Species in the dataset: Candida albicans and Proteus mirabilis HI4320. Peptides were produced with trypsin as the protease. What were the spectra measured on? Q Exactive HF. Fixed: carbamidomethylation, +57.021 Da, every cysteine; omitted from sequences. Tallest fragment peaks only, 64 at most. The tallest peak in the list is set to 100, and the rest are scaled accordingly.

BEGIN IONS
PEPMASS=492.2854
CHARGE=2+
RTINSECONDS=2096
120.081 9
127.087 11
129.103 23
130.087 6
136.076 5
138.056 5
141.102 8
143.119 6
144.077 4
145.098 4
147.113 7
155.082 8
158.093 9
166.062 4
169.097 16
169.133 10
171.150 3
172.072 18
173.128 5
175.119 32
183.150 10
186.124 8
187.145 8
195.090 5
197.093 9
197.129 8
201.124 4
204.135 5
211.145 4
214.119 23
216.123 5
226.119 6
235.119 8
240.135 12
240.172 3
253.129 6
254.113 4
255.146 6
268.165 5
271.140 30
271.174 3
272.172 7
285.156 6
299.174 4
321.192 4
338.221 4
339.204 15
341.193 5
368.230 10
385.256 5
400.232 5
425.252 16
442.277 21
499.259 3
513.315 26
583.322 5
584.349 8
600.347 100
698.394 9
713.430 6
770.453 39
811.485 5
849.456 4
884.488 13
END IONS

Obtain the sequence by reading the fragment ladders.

The precursor has m/z 492.2854 and charge 2+, which gives a neutral mass of 982.556 Da.

We read the y series from the C-terminus, starting from water plus a proton (19.018):
y1 175.119: +156.101 = R
y3 385.256: +210.137 = possibly L/I + P (order not shown)
y4 442.277: +57.021 = G
y5 513.315: +71.038 = A
y6 600.347: +87.032 = S
y7 713.430: +113.083 = L/I
y8 770.453: +57.023 = G
y9 884.488: +114.035 = N
Step from the last y ion to MH+: 99.08 = V

Starting from a proton (1.007), the b series reads from the N-terminus:
b2 214.119: +213.112 = possibly G + R, or N + V (order not shown)
b3 271.140: +57.021 = G

Putting the steps together: VNGLSAG[210.137 Da]R. This is not a full sequence. Each L may be isoleucine.

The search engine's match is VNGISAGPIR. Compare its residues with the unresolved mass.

Gap 210.137 -> PI (210.137)
Calculated mass 982.556 Da; observed 982.556 Da.

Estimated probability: 0.99
Identified fragments: y_6 (600.347); y_8 (770.453); y_1 (175.119); b_3 (271.140); y_5 (513.315); b_2 (214.119); y_4 (442.277); NG internal (172.072); y_4-NH3 (425.252); AGPI internal (339.204); y_9 (884.488); GP-CO internal (127.087); y_3-NH3 (368.230); PI-CO internal (183.150); y_1-NH3 (158.093); b_2-NH3 (197.093); a_2 (186.124); GP internal (155.082); y_7 (713.430); AGP internal (226.119); NGI internal (285.156); b_3-H2O (253.129); y_3 (385.256); IS-CO internal (173.128); y_6-NH3 (583.322); GPI internal (268.165); PI internal (211.145); IS internal (201.124); NG-CO internal (144.077); b_3-NH3 (254.113); y_2-NH3 (271.174)
Probable co-eluting peptide: ATLNALQPR/2 at m/z 492.29, with y_2 (272.172); y_3 (400.232); y_5 (584.349); y_6 (698.394); y_7 (811.485)